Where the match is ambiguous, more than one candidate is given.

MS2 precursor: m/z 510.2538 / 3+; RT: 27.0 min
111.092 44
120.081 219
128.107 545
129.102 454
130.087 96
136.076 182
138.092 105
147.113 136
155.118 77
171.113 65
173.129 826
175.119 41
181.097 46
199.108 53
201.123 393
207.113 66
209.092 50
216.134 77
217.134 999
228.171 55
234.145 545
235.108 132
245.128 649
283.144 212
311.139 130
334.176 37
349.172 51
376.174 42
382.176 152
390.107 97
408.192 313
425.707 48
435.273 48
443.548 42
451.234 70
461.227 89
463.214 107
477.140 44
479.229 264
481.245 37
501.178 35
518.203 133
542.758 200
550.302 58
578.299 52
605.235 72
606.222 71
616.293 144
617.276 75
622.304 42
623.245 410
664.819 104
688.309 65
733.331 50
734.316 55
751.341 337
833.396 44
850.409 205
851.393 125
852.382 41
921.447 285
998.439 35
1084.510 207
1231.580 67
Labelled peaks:
120.081,imm. F
129.102,y1-H2O
130.087,y1-NH3
136.076,imm. Y
147.113,y1
171.113,int AV
173.129,a2
181.097,int TP-H2O
199.108,int TP
201.123,b2
207.113,int YA-CO
216.134,y2-H2O
217.134,int PF-CO
228.171,int VK
234.145,y2
235.108,int YA
245.128,int PF
283.144,int FY-CO
311.139,int FY
334.176,int YAV
349.172,y3
376.174,y6++
382.176,int FYA
390.107,int C[Carbamidomethyl]ND
408.192,int PFY
425.707,y7++
443.548,y11+++
461.227,y8++
463.214,y4
477.140,int C[Carbamidomethyl]NDS
479.229,int PFYA
481.245,int FYAV
518.203,int KC[Carbamidomethyl]ND
542.758,y9++
578.299,int PFYAV
605.235,y5-H2O
606.222,y5-NH3
616.293,y10++
623.245,y5
664.819,y11++
733.331,y6-H2O
734.316,y6-NH3
751.341,y6
850.409,y7
921.447,y8
1084.510,y9
1231.580,y10
Putative IDs:
#1 VTPFYAVKC[Carbamidomethyl]NDSK (0.99)
Chemical formula: C68H105N17O21S; Calculated monoisotopic mass: 1527.7392 Da; Precursor mass error: +0.3 ppm; Bond coverage: 11 of 12

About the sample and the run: Sample conditions: run type: standard. Fragmentation was done with HCD. The sample consists of synthetic peptides.